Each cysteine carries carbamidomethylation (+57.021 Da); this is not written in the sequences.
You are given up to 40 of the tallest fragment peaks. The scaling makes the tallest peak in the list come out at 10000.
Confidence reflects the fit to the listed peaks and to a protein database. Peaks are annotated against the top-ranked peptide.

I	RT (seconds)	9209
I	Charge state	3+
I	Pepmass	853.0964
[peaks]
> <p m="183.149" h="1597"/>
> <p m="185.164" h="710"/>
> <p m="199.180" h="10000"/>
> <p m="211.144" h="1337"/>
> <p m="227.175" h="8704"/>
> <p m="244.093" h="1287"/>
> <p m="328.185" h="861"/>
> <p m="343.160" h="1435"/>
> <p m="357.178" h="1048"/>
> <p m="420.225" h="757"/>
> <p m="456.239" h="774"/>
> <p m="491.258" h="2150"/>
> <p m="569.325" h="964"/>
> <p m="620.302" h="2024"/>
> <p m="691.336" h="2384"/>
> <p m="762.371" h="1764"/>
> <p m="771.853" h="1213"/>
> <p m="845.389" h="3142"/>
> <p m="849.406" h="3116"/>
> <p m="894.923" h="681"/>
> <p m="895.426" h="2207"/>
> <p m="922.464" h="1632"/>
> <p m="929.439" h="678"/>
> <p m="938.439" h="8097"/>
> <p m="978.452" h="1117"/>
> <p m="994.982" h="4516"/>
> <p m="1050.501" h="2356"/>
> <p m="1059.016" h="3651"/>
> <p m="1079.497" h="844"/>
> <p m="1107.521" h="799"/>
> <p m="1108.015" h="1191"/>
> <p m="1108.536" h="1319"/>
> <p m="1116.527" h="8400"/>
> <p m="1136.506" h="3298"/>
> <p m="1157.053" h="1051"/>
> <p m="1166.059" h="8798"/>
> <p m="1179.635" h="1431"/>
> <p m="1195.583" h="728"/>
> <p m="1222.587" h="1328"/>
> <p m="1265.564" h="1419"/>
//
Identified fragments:
y2-H2O: 244.093
a2: 185.164
Candidates, best first:
1. LVLFETPNCWAEVSAPLSLPAQD, probability 0.60

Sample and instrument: The origin of the sample is Cupriavidus metallidurans CH34. Conditions of this sample: medium: Tris-buffered mineral salt medium with sodium gluconate. Digestion protease: trypsin. Mass spectrometer Orbitrap Exploris 480, fragmentation HCD.